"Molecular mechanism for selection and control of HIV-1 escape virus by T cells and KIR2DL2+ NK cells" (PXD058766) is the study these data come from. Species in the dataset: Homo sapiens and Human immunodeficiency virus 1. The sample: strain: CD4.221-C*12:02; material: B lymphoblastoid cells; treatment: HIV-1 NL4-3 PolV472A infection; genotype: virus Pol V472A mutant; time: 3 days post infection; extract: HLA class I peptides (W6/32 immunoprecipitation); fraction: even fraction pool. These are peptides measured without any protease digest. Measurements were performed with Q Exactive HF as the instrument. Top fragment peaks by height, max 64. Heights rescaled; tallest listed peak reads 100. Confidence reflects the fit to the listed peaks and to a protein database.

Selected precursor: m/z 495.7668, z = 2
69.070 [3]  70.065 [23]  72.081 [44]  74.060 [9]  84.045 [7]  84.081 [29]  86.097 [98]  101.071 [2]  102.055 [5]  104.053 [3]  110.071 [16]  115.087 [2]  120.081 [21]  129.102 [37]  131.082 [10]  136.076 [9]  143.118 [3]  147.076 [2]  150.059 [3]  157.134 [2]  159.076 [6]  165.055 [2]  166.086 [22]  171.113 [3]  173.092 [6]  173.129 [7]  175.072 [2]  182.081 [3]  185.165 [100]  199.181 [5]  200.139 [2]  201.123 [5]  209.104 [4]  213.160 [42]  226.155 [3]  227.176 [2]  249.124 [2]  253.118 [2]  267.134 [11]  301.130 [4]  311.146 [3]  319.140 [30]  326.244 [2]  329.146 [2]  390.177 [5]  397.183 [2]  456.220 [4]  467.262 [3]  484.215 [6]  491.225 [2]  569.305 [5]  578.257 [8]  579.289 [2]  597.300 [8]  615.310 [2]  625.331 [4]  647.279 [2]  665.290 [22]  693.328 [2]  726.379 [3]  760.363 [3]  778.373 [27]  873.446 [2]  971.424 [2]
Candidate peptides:
1) VIISSTAHY - 0.99
PTMs: none
Formula: C45H71N11O14
Calculated monoisotopic mass: 989.5182 Da
Share of listed intensity explained: 65%
Bonds covered: 7 of 8
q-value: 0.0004
Protein: Threonine synthase-like 1 (THNSL1, Q8IYQ7)
Protein positions: 660-668
Protein's organism: Homo sapiens
Observed mass: 989.519 Da
Peak assignments: 72.08 (immonium V); 74.06 (immonium T); 86.10 (immonium L/I); 110.07 (immonium H); 136.08 (immonium Y); 147.08 (SS-CO internal); 173.09 (TA internal); 173.13 (IS-CO internal); 175.07 (SS internal); 182.08 (y1); 185.17 (a2); 199.18 (II-CO internal); 201.12 (IS internal); 209.10 (AH internal); 213.16 (b2); 227.18 (II internal); 301.13 (y2-H2O); 319.14 (y2); 326.24 (b3); 390.18 (y3); 397.18 (STAH internal); 491.23 (y4); 578.26 (y5); 647.28 (y6-H2O); 665.29 (y6); 760.36 (y7-H2O); 778.37 (y7); 873.45 (y8-H2O)